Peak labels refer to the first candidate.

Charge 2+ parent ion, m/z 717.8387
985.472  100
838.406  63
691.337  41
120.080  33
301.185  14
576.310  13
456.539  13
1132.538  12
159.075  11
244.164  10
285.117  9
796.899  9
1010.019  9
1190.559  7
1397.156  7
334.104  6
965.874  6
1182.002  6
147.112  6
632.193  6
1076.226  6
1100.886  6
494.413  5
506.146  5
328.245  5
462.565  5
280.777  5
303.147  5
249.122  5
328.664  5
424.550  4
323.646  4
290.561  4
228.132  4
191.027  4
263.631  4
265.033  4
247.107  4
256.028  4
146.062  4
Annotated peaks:
147.112,y(1) +K
244.164,y(2) +P
301.185,y(3) +G
576.310,y(5) +FQ
691.337,y(6) +D
838.406,y(7) +F
985.472,y(8) +F
1132.538,y(9) +F
159.075,b(2) +TG
285.117,b(4)-H2O
120.080,imm. F
Best match: TGSGFFFDFQGPK [firm]
Mods: none; Formula: C69H91N15O19; Mass error: +0.9 ppm; Measured neutral mass: 1433.663 Da; Order not shown by the fragments: T1-G2, S3-G4, F9-Q10

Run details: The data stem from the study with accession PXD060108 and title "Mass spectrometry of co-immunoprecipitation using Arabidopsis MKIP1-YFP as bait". The biological source of the sample is Arabidopsis thaliana. Soluble leaf proteins immunoprecipitated with anti-YFP µMACS beads; TCA precipitation, microwave trypsin digestion, optional Phoenix cleanup; nanoAcquity C18 90-min gradient, Q Exactive DDA top12 HCD; MaxQuant. Sample details: strain: Col-0; extract: anti-YFP co-immunoprecipitate. The protease used was trypsin. Instrument for these spectra: Q Exactive. The peak lists were processed by MaxQuant, which moves fragments of known charge to their 1+ m/z.